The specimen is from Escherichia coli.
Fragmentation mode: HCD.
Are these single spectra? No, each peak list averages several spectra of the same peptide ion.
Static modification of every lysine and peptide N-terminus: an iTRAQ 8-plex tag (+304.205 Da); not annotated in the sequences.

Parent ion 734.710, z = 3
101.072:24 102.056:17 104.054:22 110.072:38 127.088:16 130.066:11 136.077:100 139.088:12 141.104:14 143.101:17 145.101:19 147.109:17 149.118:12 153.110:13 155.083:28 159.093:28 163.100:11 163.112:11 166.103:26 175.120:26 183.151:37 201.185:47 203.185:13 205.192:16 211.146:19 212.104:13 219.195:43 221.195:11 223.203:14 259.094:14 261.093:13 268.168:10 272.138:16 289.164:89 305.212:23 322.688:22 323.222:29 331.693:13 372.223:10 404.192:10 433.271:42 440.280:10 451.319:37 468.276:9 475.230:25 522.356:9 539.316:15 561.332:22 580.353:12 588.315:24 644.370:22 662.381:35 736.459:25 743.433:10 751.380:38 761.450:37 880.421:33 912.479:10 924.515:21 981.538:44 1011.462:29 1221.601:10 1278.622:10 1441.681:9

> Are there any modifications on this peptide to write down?
No, there is none to report.

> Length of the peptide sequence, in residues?
Peptide length = 16 residues.

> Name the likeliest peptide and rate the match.
- QQTVYGPLMEYIADNR (confidence 99%)

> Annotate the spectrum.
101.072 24 imm Q
102.056 17 imm E
104.054 22 imm M
110.072 38 ?
127.088 16 internal GP-CO
130.066 11 ?
136.077 100 imm Y
139.088 12 ?
141.104 14 ?
143.101 17 ?
145.101 19 ?
147.109 17 ?
149.118 12 ?
153.110 13 ?
155.083 28 internal GP
159.093 28 ?
163.100 11 ?
163.112 11 ?
166.103 26 ?
175.120 26 y1
183.151 37 internal PL-CO
201.185 47 ?
203.185 13 ?
205.192 16 ?
211.146 19 internal PL
212.104 13 ?
219.195 43 ?
221.195 11 ?
223.203 14 ?
259.094 14 ?
261.093 13 internal ME
268.168 10 internal GPL
272.138 16 y2-NH3
289.164 89 y2
305.212 23 whole tag
322.688 22 ?
323.222 29 ?
331.693 13 ?
372.223 10 ?
404.192 10 y3
433.271 42 b1
440.280 10 ?
451.319 37 ?
468.276 9 ?
475.230 25 y4
522.356 9 ?
539.316 15 ?
561.332 22 b2
580.353 12 ?
588.315 24 y5
644.370 22 b3-H2O
662.381 35 b3
736.459 25 ?
743.433 10 b4-H2O
751.380 38 y6
761.450 37 b4
880.421 33 y7
912.479 10 ?
924.515 21 b5
981.538 44 b6
1011.462 29 y8
1221.601 10 y10
1278.622 10 y11
1441.681 9 y12

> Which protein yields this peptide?
Acid stress protein IbaG (ibaG, P0A9W6), residues 46 to 61.

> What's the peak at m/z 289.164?
The peak at m/z 289.164 comes from y2, that is, the last 2 residues (NR), charge 1+.

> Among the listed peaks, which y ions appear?
y1, y2, y3, y4, y5, y6, y7, y8, y10, y11 and y12.

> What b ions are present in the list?
b1, b2, b3, b4, b5 and b6.